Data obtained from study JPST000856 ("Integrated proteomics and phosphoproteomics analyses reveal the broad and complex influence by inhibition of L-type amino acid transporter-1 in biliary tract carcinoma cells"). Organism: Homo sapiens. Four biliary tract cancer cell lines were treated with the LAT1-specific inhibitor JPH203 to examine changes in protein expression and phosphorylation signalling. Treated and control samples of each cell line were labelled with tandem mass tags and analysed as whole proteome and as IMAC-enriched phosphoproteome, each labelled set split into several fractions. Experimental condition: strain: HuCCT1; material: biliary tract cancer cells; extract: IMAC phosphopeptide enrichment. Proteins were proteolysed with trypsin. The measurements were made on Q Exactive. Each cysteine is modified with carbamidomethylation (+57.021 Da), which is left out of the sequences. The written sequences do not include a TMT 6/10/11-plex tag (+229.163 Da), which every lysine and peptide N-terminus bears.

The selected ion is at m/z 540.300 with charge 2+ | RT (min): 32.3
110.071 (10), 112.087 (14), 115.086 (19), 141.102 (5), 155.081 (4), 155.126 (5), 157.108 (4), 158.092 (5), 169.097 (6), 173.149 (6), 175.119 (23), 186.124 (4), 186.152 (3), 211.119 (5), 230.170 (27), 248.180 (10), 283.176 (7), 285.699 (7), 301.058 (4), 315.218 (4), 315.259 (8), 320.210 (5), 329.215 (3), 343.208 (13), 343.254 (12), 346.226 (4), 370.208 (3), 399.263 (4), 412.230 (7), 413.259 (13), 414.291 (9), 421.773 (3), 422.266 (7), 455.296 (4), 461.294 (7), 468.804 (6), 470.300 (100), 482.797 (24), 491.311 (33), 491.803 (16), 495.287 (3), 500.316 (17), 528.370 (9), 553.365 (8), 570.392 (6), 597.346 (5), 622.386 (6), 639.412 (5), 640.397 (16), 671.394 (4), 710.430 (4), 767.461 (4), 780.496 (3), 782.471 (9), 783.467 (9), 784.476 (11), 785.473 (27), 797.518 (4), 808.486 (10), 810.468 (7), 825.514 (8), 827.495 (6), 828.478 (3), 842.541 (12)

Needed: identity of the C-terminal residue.
Arginine, written R.

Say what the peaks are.
immonium R-NH3 112.087, y1-H2O+ 157.108, y1-NH3+ 158.092, y1+ 175.119, intact tag 230.170, a1+ 315.259, b4-H3PO4++ 320.210, y3+ 343.208, b1+ 343.254, y4-H3PO4+ 412.230, b2+ 414.291, precursor-H3PO4++ 491.311, b3-NH3+ 553.365, b3+ 570.392, b4-H3PO4+ 639.412

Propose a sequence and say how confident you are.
{"LARS[+79.9663]PAR": "strong, 95%"}

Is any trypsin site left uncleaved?
The count is 1, after R3.

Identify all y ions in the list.
y1 and y3.